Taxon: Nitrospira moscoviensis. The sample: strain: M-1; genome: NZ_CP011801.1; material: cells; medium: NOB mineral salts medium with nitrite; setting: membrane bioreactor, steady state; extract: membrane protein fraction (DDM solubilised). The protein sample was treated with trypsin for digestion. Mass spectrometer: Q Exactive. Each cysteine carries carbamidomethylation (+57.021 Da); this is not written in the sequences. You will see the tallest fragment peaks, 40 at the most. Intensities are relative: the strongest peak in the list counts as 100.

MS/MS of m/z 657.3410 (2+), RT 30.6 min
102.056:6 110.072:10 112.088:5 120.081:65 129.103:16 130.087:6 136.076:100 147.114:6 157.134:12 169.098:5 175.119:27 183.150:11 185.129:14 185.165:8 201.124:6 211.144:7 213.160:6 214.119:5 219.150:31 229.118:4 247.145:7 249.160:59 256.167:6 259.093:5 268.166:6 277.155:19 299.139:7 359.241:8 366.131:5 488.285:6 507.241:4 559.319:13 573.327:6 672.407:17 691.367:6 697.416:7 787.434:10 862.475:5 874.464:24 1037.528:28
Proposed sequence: LYYSDIAEALR
Posterior probability: 0.99
Alternative assignments: none found
Formula: C60H92N14O19
Cleavages seen: 8 of 10
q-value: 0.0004
Precursor neutral mass: 1312.667 Da
Order not fixed by the main ion series: L1-Y2, A9-L10
Annotation: 102.056 is E immonium | 112.088 is R-17 immonium | 136.076 is Y immonium | 157.134 is internal-IA-28 | 175.119 is y1 | 185.129 is internal-IA | 201.124 is internal-DI-28 | 229.118 is internal-DI | 249.160 is a2 | 277.155 is b2 | 359.241 is y3 | 366.131 is internal-YSD | 488.285 is y4 | 559.319 is y5 | 672.407 is y6 | 787.434 is y7 | 874.464 is y8 | 1037.528 is y9